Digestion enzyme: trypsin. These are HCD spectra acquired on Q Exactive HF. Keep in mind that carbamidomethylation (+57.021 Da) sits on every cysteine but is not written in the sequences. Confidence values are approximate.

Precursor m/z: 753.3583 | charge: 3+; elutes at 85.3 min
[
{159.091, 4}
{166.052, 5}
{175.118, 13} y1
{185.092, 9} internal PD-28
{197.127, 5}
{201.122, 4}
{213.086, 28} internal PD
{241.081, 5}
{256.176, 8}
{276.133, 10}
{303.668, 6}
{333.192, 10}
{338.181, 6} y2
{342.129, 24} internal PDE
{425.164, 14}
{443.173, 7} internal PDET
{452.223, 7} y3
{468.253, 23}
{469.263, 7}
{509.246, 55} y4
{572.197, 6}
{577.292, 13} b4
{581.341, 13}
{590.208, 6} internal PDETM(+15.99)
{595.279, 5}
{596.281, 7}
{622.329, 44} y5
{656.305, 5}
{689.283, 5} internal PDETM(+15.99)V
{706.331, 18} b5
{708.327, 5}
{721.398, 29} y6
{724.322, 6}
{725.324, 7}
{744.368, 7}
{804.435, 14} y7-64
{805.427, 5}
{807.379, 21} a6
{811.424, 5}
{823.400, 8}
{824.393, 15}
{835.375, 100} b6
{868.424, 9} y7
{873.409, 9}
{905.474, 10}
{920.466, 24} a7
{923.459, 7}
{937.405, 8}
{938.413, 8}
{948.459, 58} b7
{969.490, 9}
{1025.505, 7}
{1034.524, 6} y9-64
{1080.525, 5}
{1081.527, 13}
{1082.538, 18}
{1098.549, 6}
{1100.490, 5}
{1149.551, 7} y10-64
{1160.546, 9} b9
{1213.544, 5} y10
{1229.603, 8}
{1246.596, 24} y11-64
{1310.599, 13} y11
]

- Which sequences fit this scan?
  RCFIEEIPDETM(+15.99)VIGNYR, very high, 99%
Another precursor seems to contribute: AGFFGTVVEYGAER (2+, m/z 751.87): 276.133: b3, 595.279: y5, 724.322: y6, 1080.525: y10